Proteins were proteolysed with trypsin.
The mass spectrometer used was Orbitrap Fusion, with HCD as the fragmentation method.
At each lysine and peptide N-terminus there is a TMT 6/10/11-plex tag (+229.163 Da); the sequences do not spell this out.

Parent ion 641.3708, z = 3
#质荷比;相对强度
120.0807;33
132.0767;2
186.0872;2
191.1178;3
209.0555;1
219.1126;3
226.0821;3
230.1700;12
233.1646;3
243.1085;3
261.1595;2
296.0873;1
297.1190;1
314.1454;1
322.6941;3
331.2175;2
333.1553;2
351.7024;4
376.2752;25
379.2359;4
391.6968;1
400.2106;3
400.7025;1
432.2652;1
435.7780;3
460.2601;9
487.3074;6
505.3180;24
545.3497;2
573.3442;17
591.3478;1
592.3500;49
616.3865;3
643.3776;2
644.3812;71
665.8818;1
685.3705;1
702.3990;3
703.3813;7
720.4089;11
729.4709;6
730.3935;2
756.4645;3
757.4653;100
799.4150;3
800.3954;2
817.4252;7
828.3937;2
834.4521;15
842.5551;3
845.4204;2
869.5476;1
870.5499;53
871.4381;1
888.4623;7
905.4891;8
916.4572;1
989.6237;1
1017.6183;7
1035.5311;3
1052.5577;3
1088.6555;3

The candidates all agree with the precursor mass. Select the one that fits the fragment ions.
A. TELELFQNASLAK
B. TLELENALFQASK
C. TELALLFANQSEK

C fits best. Matched fragment ions of the b and y series: 5 for A, 3 for B and 15 for C.

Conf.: 0.99
Assignments:
120.0807 Imm-F
186.0872 internal AN
191.1178 internal FA-28
219.1126 internal FA
230.1700 tag ion
233.1646 internal LF-28
243.1085 internal NQ
261.1595 internal LF
314.1454 internal ANQ
331.2175 b1
333.1553 internal FAN
351.7024 y4-18^2+
376.2752 y1
432.2652 a2
460.2601 b2
487.3074 y2-18
505.3180 y2
545.3497 a3
573.3442 b3
592.3500 y3
616.3865 a4
644.3812 b4
702.3990 y4-18
703.3813 y4-17
720.4089 y4
729.4709 a5
757.4653 b5
817.4252 y5-17
834.4521 y5
842.5551 a6
870.5499 b6
888.4623 y6-17
905.4891 y6
989.6237 a7
1017.6183 b7
1035.5311 y7-17
1052.5577 y7
1088.6555 b8